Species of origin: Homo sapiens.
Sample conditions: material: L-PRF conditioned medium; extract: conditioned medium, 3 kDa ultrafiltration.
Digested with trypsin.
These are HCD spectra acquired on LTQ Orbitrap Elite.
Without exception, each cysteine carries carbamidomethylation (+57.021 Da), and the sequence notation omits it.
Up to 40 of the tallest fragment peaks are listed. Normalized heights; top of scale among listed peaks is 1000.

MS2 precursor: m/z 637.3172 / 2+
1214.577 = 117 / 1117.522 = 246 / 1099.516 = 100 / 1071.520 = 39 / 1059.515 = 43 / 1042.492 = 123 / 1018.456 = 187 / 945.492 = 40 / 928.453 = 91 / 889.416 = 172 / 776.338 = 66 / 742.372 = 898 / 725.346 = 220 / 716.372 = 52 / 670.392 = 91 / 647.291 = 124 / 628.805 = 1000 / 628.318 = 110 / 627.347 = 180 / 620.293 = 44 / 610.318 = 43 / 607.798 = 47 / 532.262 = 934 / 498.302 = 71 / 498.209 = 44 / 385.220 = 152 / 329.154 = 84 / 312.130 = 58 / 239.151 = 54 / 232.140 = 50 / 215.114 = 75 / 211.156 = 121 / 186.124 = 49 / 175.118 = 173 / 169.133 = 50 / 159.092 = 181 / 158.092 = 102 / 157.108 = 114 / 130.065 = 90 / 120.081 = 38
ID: RVELEDWNGR
Chance of being right: 99%
Modifications: none; Elemental formula: C54H84N18O18; Precursor mass error: -1.0 ppm; Matched intensity: 86%; Measured neutral mass: 1272.620 Da; Specificity: one end was not made by the enzyme; Residues the ladder does not order: none
Peak labels:
1214.577 = 117 "n/a" / 1117.522 = 246 "y9" / 1099.516 = 100 "b9" / 1071.520 = 39 "a9" / 1059.515 = 43 "n/a" / 1042.492 = 123 "b8" / 1018.456 = 187 "y8" / 945.492 = 40 "n/a" / 928.453 = 91 "b7" / 889.416 = 172 "y7" / 776.338 = 66 "y6" / 742.372 = 898 "b6" / 725.346 = 220 "b6-NH3" / 716.372 = 52 "n/a" / 670.392 = 91 "n/a" / 647.291 = 124 "y5" / 628.805 = 1000 "p-NH3(2+)" / 628.318 = 110 "p-H2O(2+)" / 627.347 = 180 "b5" / 620.293 = 44 "n/a" / 610.318 = 43 "b5-NH3" / 607.798 = 47 "n/a" / 532.262 = 934 "y4" / 498.302 = 71 "b4" / 498.209 = 44 "n/a" / 385.220 = 152 "b3" / 329.154 = 84 "y3-NH3" / 312.130 = 58 "n/a" / 239.151 = 54 "b2-NH3" / 232.140 = 50 "y2" / 215.114 = 75 "y2-NH3" / 211.156 = 121 "n/a" / 186.124 = 49 "n/a" / 175.118 = 173 "y1" / 169.133 = 50 "n/a" / 159.092 = 181 "Imm-W" / 158.092 = 102 "y1-NH3" / 157.108 = 114 "y1-H2O" / 130.065 = 90 "n/a" / 120.081 = 38 "n/a"